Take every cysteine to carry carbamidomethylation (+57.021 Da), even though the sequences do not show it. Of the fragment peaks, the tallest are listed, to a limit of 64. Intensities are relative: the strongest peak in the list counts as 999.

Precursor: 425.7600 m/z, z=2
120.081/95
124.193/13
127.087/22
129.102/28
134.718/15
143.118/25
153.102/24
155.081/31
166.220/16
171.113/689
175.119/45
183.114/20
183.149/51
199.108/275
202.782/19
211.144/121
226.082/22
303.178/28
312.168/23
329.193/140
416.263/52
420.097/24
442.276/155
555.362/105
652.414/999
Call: TPPLLPGR 0.99
PTMs: none | Theoretical neutral mass: 849.5072 Da | Precursor error: -2.1 ppm | Backbone bonds with an ion: 5 of 7 | Residues whose order the peaks leave open: T1-P2, P6-G7
Labelled peaks: 127.087 = int(PG-CO), 155.081 = int(PG), 171.113 = a2, 175.119 = y1, 183.149 = int(PL-CO), 199.108 = b2, 211.144 = int(PL), 312.168 = y3-NH3, 329.193 = y3, 442.276 = y4, 555.362 = y5, 652.414 = y6

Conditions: This one is from Homo sapiens. Proteins were digested with trypsin. Fragmentation by HCD.